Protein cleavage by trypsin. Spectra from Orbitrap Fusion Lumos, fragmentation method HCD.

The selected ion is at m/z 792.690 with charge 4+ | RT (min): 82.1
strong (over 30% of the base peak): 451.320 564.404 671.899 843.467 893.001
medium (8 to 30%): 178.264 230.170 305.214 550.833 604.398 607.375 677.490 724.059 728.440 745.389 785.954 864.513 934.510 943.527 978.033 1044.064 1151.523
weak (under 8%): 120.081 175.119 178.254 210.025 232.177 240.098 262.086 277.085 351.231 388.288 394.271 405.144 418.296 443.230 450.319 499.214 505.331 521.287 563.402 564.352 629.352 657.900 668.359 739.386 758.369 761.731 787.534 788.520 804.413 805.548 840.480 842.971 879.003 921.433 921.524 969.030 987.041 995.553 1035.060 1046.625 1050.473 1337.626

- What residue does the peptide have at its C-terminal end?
  Lysine, i.e. K.

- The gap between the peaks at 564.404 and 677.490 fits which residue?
  Difference 113.086, in line with leucine or isoleucine (L/I) (residue mass 113.084).

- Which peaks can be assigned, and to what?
  451.32 y1 +K(tmtpro), 564.40 y2 +I, 677.49 y3 +I, 805.55 y4 +Q, 521.29 b2 +(tmtpro)-SE, 668.36 b3 +F, 550.83 b4^2 +K(tmtpro), 607.38 b5^2 +L, 671.90 b6^2 +E, 728.44 b7^2 +L, 785.95 b8^2 +D, 843.47 b9^2 +D, 893.00 b10^2 +V, 943.53 b11^2 +T, 987.04 b12^2 +S, 1044.06 b13^2 +N, 787.53 y4-H2O, 788.52 y4-NH3, 978.03 b12-H2O^2, 1035.06 b13-H2O^2, 262.09 internal NM(ox), 277.09 internal M(ox)E, 405.14 internal M(ox)EQ, 120.08 immonium F, 305.21 cleaved tag

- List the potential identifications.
  (tmtpro)-SEFK(tmtpro)LELDDVTSNM(ox)EQIIK(tmtpro)
Reliability: 0.99

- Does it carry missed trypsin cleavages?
  The count is 1, after K4.

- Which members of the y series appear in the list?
  y1, y2, y3 and y4.

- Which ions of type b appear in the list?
  b2, b3, b4, b5, b6, b7, b8, b9, b10, b11, b12 and b13.

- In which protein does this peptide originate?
  Myosin-6 (Myh6, Q02566), residues 1224 to 1242; the same sequence is also encoded elsewhere (other genes: 1).